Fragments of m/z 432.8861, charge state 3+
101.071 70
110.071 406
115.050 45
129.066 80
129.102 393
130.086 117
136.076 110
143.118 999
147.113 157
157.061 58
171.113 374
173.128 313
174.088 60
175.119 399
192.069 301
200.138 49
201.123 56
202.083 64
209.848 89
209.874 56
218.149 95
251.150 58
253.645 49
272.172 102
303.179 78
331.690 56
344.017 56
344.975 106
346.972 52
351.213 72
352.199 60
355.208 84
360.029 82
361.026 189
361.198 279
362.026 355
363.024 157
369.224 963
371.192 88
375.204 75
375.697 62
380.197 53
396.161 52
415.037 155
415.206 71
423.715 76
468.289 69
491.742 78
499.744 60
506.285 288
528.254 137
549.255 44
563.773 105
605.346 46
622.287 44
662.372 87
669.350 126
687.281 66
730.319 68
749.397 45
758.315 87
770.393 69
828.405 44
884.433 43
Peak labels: [(175.119, "y(1) +R"), (272.172, "y(2) +P"), (369.224, "y(3) +P"), (506.285, "y(4) +H"), (253.645, "y(4)²⁺"), (669.350, "y(5) +Y"), (770.393, "y(6) +T"), (884.433, "y(7) +N"), (499.744, "y(9)²⁺ +GG"), (528.254, "y(10)²⁺ +G"), (563.773, "y(11)²⁺ +A"), (171.113, "b(2) +AV"), (351.213, "y(3)-H2O"), (352.199, "y(3)-NH3"), (143.118, "a(2)"), (101.071, "AG-CO internal"), (115.050, "GG internal"), (129.066, "AG internal"), (110.071, "H immonium"), (136.076, "Y immonium")]
Best hit: AVAGGGNTYHPPR
ID confidence: 0.99
Alternative assignments: none
Mods: none | Elemental formula: C56H85N19O17 | Cleavages seen: 10 of 12 | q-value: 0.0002

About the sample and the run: Enzymatic digestion was performed using trypsin. Measurements were performed with Q Exactive HF as the instrument.